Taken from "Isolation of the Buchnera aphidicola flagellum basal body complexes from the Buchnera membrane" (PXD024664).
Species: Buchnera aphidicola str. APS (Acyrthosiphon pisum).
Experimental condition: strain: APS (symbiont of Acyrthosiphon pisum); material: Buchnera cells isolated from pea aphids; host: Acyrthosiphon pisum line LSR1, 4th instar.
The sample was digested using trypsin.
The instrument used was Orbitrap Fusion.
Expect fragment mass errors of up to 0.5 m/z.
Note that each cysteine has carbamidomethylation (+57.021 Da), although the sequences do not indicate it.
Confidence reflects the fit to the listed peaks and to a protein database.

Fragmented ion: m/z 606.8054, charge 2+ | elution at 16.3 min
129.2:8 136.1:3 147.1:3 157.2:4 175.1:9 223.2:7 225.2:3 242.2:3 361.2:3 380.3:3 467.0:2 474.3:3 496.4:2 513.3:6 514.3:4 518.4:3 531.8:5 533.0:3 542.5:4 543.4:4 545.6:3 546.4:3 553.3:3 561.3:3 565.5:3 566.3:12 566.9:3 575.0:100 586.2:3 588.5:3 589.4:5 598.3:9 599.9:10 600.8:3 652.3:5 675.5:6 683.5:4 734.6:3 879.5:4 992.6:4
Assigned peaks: 175.1 is y1, 675.5 is b5, 157.2 is y1-H2O, 129.2 is a1, 242.2 is a2, 518.4 is a4, 734.6 is a6, 136.1 is immonium Y
Best candidate: RLYIESM[+15.9949]ER (high)
Modifications: oxidation on M7 | Formula: C51H85N15O17S | Calculated mass: 1211.5969 Da | Matched intensity: 14% | Backbone bonds with an ion: 2 of 8 | From protein: Protein HflK (hflK, P57631) | Observed mass: 1211.596 Da